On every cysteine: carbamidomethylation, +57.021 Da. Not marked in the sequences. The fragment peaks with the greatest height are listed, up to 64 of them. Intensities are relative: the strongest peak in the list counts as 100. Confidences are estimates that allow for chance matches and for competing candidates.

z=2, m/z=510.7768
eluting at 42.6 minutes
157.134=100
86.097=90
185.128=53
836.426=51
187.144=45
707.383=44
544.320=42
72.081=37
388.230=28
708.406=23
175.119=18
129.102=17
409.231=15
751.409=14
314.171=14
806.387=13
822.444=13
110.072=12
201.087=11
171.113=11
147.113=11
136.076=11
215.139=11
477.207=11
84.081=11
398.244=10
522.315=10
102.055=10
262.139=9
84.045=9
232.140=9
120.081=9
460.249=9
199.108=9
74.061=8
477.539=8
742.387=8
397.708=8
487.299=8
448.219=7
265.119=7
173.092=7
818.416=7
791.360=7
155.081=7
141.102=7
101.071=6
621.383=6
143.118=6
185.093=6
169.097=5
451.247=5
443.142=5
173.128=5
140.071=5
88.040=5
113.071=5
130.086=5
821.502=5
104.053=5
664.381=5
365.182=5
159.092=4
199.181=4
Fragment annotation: 175.119 = y1 +R; 232.140 = y2 +G; 388.230 = y4 +GV; 487.299 = y5 +V; 544.320 = y6 +G; 707.383 = y7 +Y; 836.426 = y8 +E; 185.128 = b2 +AI; 314.171 = b3 +E; 818.416 = y8-H2O; 157.134 = a2; 72.081 = immonium V; 84.045 = immonium E-H2O; 86.097 = immonium L/I; 102.055 = immonium E; 136.076 = immonium Y
Candidate: AIEYGVGVGR - 99%
Mods: none
Theoretical neutral mass: 1019.5400 Da
Share of listed intensity explained: 55%
Backbone bonds with an ion: 7 of 9
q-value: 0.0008
Order not fixed by the main ion series: A1-I2, G7-V8

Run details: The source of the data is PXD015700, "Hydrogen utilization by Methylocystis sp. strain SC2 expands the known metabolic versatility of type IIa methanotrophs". Sample source (organism): Methylocystis hydrogenophila. The peptides result from digestion with trypsin. Spectra from Q Exactive.